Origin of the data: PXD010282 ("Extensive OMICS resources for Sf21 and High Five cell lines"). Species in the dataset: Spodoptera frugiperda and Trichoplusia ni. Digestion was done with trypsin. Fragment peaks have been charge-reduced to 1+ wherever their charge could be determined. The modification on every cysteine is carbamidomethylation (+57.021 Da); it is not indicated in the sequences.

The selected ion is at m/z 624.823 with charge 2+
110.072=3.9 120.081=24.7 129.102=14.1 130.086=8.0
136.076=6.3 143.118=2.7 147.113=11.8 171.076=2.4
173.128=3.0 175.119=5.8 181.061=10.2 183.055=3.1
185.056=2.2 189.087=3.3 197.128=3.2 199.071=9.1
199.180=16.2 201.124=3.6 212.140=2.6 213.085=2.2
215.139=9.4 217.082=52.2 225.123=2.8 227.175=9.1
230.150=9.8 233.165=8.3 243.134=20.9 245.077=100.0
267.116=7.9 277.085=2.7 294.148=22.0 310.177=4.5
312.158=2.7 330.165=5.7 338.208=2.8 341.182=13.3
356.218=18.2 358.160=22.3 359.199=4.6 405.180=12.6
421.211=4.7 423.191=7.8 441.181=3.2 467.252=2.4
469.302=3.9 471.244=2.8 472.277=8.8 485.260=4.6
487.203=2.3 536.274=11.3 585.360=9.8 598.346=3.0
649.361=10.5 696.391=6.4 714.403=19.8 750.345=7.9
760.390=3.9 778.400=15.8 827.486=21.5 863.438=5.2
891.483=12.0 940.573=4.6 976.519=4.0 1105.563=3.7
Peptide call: DEIIELLEM(ox)K
Est. probability: 99%
Mods: oxidation on M9 | Calculated monoisotopic mass: 1247.6319 Da | Explained intensity: 73% | Cleavages seen: 8 of 9 | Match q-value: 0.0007 | Observed mass: 1247.631 Da | Residues the ladder does not order: D1-E2
Explained peaks: 129.102 y1-H2O, 130.086 y1-NH3, 147.113 y1, 199.180 int(II-CO), 215.139 int(EI-CO), 217.082 a2, 225.123 int(EI-H2O), 227.175 int(II), 230.150 y2-CH4SO, 243.134 int(EI), 245.077 b2, 277.085 int(EM(ox)), 294.148 y2, 330.165 a3, 338.208 int(EII-H2O), 356.218 int(EII), 358.160 b3, 405.180 y3-H2O, 423.191 y3, 469.302 int(IIEL), 471.244 b4, 472.277 y4-CH4SO, 485.260 int(EIIE), 536.274 y4, 585.360 y5-CH4SO, 649.361 y5, 714.403 y6-CH4SO, 760.390 y6-H2O, 778.400 y6, 827.486 y7-CH4SO, 891.483 y7, 940.573 y8-CH4SO